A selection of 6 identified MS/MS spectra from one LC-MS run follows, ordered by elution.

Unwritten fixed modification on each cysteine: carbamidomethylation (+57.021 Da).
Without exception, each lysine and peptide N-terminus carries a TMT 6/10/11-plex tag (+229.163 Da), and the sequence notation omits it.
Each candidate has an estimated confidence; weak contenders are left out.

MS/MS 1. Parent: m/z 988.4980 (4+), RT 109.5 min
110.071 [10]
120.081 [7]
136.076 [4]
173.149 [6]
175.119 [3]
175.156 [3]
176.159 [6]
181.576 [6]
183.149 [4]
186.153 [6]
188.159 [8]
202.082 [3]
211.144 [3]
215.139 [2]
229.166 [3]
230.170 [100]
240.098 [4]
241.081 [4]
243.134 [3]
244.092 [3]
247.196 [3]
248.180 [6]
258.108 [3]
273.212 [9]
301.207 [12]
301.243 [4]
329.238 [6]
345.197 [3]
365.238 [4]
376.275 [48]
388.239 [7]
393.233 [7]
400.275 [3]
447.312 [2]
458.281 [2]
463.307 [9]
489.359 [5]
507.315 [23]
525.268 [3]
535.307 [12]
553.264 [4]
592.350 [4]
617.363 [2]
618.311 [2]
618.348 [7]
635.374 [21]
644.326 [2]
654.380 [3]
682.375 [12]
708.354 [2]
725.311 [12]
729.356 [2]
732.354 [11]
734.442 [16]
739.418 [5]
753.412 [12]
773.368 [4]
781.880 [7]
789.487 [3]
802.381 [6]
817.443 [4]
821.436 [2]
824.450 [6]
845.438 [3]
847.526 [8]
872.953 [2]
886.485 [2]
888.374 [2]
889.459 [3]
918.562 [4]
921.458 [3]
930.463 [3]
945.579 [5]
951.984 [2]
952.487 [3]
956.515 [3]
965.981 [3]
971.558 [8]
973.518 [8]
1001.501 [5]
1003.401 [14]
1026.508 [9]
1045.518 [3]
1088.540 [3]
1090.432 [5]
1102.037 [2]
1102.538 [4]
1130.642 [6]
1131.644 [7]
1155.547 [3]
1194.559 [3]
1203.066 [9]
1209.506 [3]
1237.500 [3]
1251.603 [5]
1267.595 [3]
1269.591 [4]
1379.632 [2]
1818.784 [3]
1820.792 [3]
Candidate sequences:
#1 ASFFAASDENHRPLSAASNSDQLEEQALVQMK selected as M+1 [0.95]
Assignments: y1 376.275; y2 507.315; y3 635.374; y4 734.442; y5 847.526; y6 918.562; b1 301.207; b2 388.239; b3 535.307; b4 682.375; b5 753.412; b6 824.450; b8 1026.508; b9 1155.547; b10 1269.591; b12^2 781.880; b15^2 930.463; b16^2 965.981; b16^3 644.326; b17^2 1001.501; b19^2 1102.037; b21^2 1203.066; b21^3 802.381; y3-18 617.363; y3-17 618.348; b12-17^2 773.368; b15-18^2 921.458; b21-17^2 1194.559; a1 273.212; a4 654.380; int PL-28 183.149; int SN 202.082; int PL 211.144; int LE-28 215.139; int EQ-18 240.098; int LE 243.134; int EN 244.092; int EQ 258.108; H immonium 110.071; F immonium 120.081; cleaved tag 230.170; b19^2 13C 1102.538

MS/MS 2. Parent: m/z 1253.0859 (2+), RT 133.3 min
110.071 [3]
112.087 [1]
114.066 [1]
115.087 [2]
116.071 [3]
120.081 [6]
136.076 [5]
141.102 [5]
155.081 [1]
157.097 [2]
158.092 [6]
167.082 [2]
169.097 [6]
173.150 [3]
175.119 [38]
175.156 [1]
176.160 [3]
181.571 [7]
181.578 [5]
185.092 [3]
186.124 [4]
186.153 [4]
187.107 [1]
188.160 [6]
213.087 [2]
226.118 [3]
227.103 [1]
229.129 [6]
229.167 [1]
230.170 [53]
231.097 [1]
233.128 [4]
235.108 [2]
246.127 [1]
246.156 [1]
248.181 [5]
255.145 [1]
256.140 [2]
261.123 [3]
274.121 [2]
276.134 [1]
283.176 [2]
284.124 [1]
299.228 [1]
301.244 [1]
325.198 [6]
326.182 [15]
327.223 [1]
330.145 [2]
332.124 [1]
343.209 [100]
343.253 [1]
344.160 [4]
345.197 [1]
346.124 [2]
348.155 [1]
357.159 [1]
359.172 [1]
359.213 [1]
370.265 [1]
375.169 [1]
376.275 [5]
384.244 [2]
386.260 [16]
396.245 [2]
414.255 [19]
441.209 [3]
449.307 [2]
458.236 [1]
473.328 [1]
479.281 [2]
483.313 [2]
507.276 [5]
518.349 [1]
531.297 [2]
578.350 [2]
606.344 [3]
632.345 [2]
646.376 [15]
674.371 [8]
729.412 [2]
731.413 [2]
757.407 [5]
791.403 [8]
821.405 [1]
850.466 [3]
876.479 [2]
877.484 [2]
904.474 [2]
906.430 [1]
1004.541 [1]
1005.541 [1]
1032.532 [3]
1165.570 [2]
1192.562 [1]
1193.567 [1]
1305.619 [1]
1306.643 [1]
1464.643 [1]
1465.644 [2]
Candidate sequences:
#1 PSPYM[Oxidation]FQCITEDFSVDPAR [0.99]
Assignments: y1 175.119; y2 246.156; y3 343.209; y4 458.236; y7 791.403; y8 906.430; b1 327.223; b2 414.255; b4 674.371; b5 821.405; y1-17 158.092; y2-17 229.129; y3-18 325.198; y3-17 326.182; y4-17 441.209; b2-18 396.245; b5-64 757.407; b6-64 904.474; b7-64 1032.532; b8-64 1192.562; a1 299.228; a2 386.260; a3 483.313; a4 646.376; int PA-28 141.102; int SP-28 157.097; int SP-18 167.082; int PA 169.097; int SP 185.092; int SV 187.107; int DP 213.087; int TE 231.097; int PY-28 233.128; int FS 235.108; int CI-28 246.127; int PY 261.123; int CI 274.121; int FQ 276.134; int DPA 284.124; int SPY-18 330.145; int TED 346.124; int SPY 348.155; int CIT-18 357.159; int CIT 375.169; R-17 immonium 112.087; F immonium 120.081; Y immonium 136.076; cleaved tag 230.170; b8-64 13C 1193.567

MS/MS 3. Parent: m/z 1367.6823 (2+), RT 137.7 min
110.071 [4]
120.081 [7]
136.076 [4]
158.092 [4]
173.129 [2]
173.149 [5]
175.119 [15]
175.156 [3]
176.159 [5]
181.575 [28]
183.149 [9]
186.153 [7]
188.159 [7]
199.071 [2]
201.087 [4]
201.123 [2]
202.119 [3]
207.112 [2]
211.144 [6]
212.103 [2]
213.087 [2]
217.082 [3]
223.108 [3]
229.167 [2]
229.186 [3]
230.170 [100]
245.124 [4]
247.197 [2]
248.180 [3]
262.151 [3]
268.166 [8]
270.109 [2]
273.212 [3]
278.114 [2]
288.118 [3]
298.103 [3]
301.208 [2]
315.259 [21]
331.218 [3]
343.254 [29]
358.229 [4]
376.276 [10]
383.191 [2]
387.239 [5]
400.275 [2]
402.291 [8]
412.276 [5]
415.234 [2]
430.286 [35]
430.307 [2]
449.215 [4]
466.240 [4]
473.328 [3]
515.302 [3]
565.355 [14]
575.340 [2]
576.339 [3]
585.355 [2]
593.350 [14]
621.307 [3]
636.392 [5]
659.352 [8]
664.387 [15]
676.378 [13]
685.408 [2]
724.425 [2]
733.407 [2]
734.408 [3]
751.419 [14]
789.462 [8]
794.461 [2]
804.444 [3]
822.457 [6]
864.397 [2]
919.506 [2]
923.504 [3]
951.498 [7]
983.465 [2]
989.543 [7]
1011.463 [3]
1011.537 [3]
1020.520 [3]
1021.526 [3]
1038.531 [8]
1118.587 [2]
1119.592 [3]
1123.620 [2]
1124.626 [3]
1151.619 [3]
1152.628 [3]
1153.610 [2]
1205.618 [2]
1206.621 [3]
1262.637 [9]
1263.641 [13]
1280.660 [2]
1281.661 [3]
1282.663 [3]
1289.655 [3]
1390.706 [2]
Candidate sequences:
#1 LSYASAESLETM[Oxidation]SEAELPLGFSR selected as M+1 [0.99]
Assignments: y1 175.119; y2 262.151; y4 466.240; y6 676.378; y7 789.462; y9 989.543; y10 1118.587; y11 1205.618; b1 343.254; b2 430.286; b3 593.350; b4 664.387; b5 751.419; b6 822.457; b7 951.498; b8 1038.531; b9 1151.619; b10 1280.660; y1-17 158.092; y2-17 245.124; y4-17 449.215; y6-17 659.352; y18-17^2 983.465; b2-18 412.276; b3-18 575.340; b5-18 733.407; b6-18 804.444; b8-18 1020.520; b10-18 1262.637; a1 315.259; a2 402.291; a3 565.355; a4 636.392; a6 794.461; a7 923.504; a9 1123.620; int SL-28 173.129; int LP-28 183.149; int ES-18 199.071; int AE 201.087; int SL 201.123; int LP 211.144; int ES 217.082; int PLG 268.166; int SAE-18 270.109; int SAE 288.118; int PLGF 415.234; F immonium 120.081; Y immonium 136.076; cleaved tag 230.170; b3-18 13C 576.339; b5-18 13C 734.408; b8-18 13C 1021.526; y10 13C 1119.592; a9 13C 1124.626; b9 13C 1152.628; y11 13C 1206.621; b10-18 13C 1263.641; b10 13C 1281.661; b10 13C2 1282.663

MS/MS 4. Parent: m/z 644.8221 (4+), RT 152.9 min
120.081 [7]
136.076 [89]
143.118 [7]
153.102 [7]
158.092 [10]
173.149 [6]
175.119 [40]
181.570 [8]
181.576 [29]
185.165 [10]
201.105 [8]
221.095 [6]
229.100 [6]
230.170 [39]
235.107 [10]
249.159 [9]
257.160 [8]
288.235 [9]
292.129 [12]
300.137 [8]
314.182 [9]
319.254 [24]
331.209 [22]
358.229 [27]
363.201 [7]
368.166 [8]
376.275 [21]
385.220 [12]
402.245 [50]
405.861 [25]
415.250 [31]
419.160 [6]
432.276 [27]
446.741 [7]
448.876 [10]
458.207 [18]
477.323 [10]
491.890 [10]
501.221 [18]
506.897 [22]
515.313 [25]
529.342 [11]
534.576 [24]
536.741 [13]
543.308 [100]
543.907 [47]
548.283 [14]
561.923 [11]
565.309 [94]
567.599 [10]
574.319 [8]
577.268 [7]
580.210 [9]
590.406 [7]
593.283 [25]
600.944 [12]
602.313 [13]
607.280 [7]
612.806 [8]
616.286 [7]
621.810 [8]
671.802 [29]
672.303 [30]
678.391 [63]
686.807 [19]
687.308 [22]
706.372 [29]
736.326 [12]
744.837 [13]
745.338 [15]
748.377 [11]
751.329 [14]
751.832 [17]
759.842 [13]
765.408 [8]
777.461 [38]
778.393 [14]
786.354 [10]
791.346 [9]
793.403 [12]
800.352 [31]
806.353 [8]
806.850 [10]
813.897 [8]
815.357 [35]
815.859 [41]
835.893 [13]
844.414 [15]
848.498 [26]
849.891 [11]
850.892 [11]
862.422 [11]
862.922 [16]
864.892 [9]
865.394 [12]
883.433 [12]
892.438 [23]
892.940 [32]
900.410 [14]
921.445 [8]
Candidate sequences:
#1 QGQYSPMAIEEQVAVIYAGVR with a calcium ion in place of two protons (+37.947 Da) (unlocalised) [0.90]
Assignments: y1 175.119; y3 331.209; y4 402.245; y5 565.309; y6 678.391; y7 777.461; y8 848.498; y11^2 621.810; y14^2 778.393; y16^2 892.438; b1 358.229; b2 415.250; b3 543.308; b4 706.372; b5 793.403; y1-17 158.092; y2-17 257.160; y3-17 314.182; y4-17 385.220; y5-17 548.283; y11-18^2 612.806; y16-18^2 883.433; a3 515.313; a5 765.408; int PM-28 201.105; int PM 229.100; int YA 235.107; int QY 292.129; int PMA 300.137; Y immonium 136.076; cleaved tag 230.170; y16^2 13C 892.940

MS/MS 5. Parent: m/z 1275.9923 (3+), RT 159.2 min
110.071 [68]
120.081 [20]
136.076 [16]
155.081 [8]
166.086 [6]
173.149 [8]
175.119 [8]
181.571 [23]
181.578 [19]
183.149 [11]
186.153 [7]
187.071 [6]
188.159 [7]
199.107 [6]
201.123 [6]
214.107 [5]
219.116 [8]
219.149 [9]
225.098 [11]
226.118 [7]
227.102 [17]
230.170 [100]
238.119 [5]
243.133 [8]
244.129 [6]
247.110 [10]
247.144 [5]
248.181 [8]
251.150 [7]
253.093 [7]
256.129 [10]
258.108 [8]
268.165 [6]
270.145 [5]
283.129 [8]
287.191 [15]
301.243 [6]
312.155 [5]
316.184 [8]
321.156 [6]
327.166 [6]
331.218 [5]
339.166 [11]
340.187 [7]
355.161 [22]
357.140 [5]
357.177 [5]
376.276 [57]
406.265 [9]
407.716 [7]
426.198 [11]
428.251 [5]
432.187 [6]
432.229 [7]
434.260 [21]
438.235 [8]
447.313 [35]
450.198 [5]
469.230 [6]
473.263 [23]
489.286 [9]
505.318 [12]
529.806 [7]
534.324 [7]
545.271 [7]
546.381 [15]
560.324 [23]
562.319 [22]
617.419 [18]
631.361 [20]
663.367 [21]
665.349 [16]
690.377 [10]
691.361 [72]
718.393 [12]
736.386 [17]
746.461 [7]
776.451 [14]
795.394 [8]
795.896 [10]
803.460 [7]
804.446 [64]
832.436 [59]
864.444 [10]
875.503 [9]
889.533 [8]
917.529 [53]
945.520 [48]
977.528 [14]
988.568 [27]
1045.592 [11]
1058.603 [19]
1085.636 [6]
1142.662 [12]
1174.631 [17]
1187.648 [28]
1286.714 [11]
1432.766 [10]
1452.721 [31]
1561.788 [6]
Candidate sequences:
#1 TGTAASNLIEVFVDGQSVM[Oxidation]VEPGTTVLQACEK [0.95]
Assignments: y1 376.276; y2 505.318; y3 665.349; y4 736.386; y5 864.444; y6 977.528; y11 1432.766; b1 331.218; b3 489.286; b4 560.324; b5 631.361; b6 718.393; b7 832.436; b8 945.520; b9 1058.603; b10 1187.648; b11 1286.714; a7 804.446; a8 917.529; int TAA-18 226.118; int PGT-18 238.119; int TAA 244.129; int PGT 256.129; int PGTT 357.177; int SNLI 428.251; F immonium 120.081; cleaved tag 230.170

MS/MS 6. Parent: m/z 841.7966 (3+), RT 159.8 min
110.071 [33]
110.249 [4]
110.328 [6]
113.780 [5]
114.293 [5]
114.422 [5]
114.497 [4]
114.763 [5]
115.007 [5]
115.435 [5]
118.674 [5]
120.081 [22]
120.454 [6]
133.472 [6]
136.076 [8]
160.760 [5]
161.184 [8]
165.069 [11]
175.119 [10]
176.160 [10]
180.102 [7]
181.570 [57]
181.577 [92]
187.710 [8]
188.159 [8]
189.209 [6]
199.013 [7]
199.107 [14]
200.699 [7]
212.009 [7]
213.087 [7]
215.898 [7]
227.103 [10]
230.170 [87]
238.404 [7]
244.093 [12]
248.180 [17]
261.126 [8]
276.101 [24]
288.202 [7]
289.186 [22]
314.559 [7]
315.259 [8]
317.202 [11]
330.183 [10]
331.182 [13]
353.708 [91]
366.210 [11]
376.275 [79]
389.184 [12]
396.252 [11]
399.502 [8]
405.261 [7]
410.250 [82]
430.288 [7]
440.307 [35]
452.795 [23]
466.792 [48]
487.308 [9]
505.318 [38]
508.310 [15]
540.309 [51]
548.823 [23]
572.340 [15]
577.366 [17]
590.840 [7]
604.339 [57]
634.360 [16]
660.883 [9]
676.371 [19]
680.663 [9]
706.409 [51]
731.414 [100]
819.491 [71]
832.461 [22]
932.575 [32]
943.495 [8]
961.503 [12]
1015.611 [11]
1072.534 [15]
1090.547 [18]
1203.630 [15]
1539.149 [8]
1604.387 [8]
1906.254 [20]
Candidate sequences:
#1 PLHELIM[Oxidation]QLLEETPEEK [0.99]
Assignments: y1 376.275; y2 505.318; y3 634.360; y4 731.414; y4^2 366.210; y5 832.461; y6 961.503; y7 1090.547; y8 1203.630; b2 440.307; b3 577.366; b3^2 289.186; b4 706.409; b4^2 353.708; b5 819.491; b5^2 410.250; b6 932.575; b6^2 466.792; b7^2 540.309; b8^2 604.339; b9^2 660.883; y2-18 487.308; y6-18 943.495; y7-18 1072.534; b7-64 1015.611; int TP 199.107; int PE 227.103; int IM[Oxidation] 261.126; int M[Oxidation]Q 276.101; int IM[Oxidation]Q 389.184; H immonium 110.071; cleaved tag 230.170

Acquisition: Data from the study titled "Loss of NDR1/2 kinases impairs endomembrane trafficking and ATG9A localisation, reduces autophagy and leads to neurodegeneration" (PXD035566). Organism: Mus musculus. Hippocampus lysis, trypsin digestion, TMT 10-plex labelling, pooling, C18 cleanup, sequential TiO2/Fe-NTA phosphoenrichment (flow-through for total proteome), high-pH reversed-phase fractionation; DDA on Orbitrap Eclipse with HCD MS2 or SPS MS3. Recorded for this sample: strain: C57BL/6J background; material: hippocampus; time: postnatal day 20; extract: total proteome (phospho-enrichment flow-through), high-pH reversed-phase fraction; tmt mix: 5 control and 5 Ndr1/2 double knockout hippocampi; fraction: high-pH fraction 4. Peptides were generated by digestion with trypsin. Instrument and fragmentation method: Orbitrap Eclipse, HCD.